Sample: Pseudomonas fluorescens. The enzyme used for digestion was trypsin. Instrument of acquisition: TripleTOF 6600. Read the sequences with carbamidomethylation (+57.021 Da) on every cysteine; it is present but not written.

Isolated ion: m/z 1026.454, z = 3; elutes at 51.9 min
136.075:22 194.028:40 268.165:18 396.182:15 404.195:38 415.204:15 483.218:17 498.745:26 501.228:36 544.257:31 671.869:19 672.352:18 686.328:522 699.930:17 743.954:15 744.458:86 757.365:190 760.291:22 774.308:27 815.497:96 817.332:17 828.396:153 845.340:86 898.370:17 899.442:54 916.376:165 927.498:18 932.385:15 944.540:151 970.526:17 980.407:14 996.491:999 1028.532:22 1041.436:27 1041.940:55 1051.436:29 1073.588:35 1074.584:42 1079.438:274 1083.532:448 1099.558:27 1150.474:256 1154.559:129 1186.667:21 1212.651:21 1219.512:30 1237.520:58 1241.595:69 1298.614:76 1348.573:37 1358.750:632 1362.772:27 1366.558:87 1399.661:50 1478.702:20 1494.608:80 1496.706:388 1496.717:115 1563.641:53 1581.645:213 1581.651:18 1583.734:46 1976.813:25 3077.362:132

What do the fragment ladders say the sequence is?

In neutral form, the 3+ precursor at m/z 1026.454 has a mass of 3076.340 Da.

y series, C-terminal residue first, counted from water plus a proton (19.018):
y? 404.195: +385.177 = an unresolved gap
y? 686.328: +282.133 = an unresolved gap
y? 757.365: +71.037 = A
y? 828.396: +71.031 = A
y? 899.442: +71.046 = A
y? 996.491: +97.049 = P
y? 1083.532: +87.041 = S
y? 1154.559: +71.027 = A
y? 1241.595: +87.036 = S
y? 1298.614: +57.019 = G
y? 1399.661: +101.047 = T
y? 1496.717: +97.056 = P
y? 1583.734: +87.017 = S
The whole peptide (MH+) lies 1493.61 above the last y ion, matching an unresolved gap

b-ion ladder, read starting at the N-terminus, from a single proton (1.007):
b? 544.257: +543.250 = an unresolved gap
b? 774.308: +230.051 = a mass that would fit D + D
b? 845.340: +71.032 = A
b? 916.376: +71.036 = A
b? 1079.438: +163.062 = Y
b? 1150.474: +71.036 = A
b? 1237.520: +87.046 = S
b? 1366.558: +129.038 = E
b? 1494.608: +128.050 = Q
b? 1581.645: +87.037 = S

These singly charged ions give only part of the sequence: [543.250 Da][230.051 Da]AAYASEQSPTGSASPAAA[282.133 Da][385.177 Da].

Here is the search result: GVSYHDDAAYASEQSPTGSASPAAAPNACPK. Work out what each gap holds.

GVSYH accounts for the 543.250 gap (calc. 543.244).
DD accounts for the 230.051 gap (calc. 230.054).
PNA accounts for the 282.133 gap (calc. 282.133).
C[Carbamidomethyl]PK accounts for the 385.177 gap (calc. 385.178).
Its calculated mass is 3076.347 Da, and the precursor gives 3076.340.

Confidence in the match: 99%
What each peak is: 996.491 -> y10; 686.328 -> y6; 1083.532 -> y11; 1079.438 -> b10; 1150.474 -> b11; 1581.645 -> b15; 757.365 -> y7; 916.376 -> b9; 828.396 -> y8; 3077.362 -> p; 1154.559 -> y12; 1496.717 -> y16; 1366.558 -> b13; 845.340 -> b8; 1494.608 -> b14; 1298.614 -> y14; 1241.595 -> y13; 1237.520 -> b12; 1041.940 -> b21^2+ 13C; 899.442 -> y9; 1563.641 -> b15-H2O; 1399.661 -> y15; 1583.734 -> y17; 404.195 -> y3; 501.228 -> PTGSAS internal; 544.257 -> b5; 1219.512 -> b12-H2O; 774.308 -> b7; 1041.436 -> b21^2+; 498.745 -> y10^2+; 1976.813 -> b20-H2O; 136.075 -> Y immonium; 1478.702 -> y16-H2O; 898.370 -> b9-H2O